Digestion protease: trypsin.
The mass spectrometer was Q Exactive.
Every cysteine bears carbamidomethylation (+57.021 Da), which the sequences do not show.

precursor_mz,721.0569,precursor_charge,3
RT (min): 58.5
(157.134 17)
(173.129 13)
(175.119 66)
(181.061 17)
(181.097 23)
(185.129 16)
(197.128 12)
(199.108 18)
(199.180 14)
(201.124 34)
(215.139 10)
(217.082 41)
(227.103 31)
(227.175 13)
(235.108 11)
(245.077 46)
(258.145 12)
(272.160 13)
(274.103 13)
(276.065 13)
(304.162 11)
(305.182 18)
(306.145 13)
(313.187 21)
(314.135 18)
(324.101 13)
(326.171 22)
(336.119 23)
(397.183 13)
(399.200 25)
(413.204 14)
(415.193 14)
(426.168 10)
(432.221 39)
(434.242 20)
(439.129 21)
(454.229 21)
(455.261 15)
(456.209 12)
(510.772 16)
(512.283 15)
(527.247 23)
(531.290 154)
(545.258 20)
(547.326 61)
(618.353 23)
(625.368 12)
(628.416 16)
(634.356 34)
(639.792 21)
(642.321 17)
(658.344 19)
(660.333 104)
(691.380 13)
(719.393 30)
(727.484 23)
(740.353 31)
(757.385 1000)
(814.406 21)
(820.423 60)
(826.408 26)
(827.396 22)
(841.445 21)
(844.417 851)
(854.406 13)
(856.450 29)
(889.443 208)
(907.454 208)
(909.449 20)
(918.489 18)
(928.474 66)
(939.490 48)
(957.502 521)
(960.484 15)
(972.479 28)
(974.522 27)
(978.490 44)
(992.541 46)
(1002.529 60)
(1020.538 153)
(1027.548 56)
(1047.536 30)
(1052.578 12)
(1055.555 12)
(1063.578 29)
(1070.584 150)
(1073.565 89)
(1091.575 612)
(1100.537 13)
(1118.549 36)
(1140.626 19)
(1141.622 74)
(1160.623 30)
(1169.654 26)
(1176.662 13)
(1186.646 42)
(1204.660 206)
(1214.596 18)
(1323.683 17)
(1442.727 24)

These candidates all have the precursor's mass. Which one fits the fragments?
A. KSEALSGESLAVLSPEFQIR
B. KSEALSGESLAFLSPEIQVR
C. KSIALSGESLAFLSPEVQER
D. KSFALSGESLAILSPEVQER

Answer: D
Matched b and y ion counts: 4 for A, 4 for B, 9 for C and 21 for D.

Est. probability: 0.99
Interpreted peaks: {"157.134": "internal-AL-CO", "173.129": "internal-LS-CO", "175.119": "y1", "185.129": "internal-AL", "199.108": "b2-NH3", "199.180": "internal-IL-CO", "201.124": "internal-LS", "217.082": "internal-ES", "227.103": "internal-PE", "227.175": "internal-IL", "235.108": "internal-SF", "258.145": "internal-LSG", "272.160": "internal-ALS", "274.103": "internal-SGE", "304.162": "y2", "306.145": "internal-SFA", "314.135": "internal-SPE", "326.171": "internal-PEV", "413.204": "internal-SPEV", "415.193": "y3-NH3", "432.221": "y3", "434.242": "b4", "454.229": "b9 2+", "510.772": "b10 2+", "531.290": "y4", "547.326": "b5", "634.356": "b6", "642.321": "y5-H2O", "660.333": "y5", "691.380": "b7", "740.353": "y6-NH3", "757.385": "y6", "820.423": "b8", "826.408": "y7-H2O", "827.396": "y7-NH3", "844.417": "y7", "889.443": "b9-H2O", "907.454": "b9", "939.490": "y8-H2O", "957.502": "y8", "992.541": "a10", "1002.529": "b10-H2O", "1020.538": "b10", "1052.578": "y9-H2O", "1063.578": "a11", "1070.584": "y9", "1073.565": "b11-H2O", "1091.575": "b11", "1141.622": "y10", "1176.662": "a12", "1186.646": "b12-H2O", "1204.660": "b12"}
Looks chimeric with: GVLGYCDEEIVSTDIIHDK, charge 3, m/z 721.68; its peaks: y3 399.200, y4 512.283, y5 625.368, y7 841.445, y8 928.474, y9 1027.548, y10 1140.626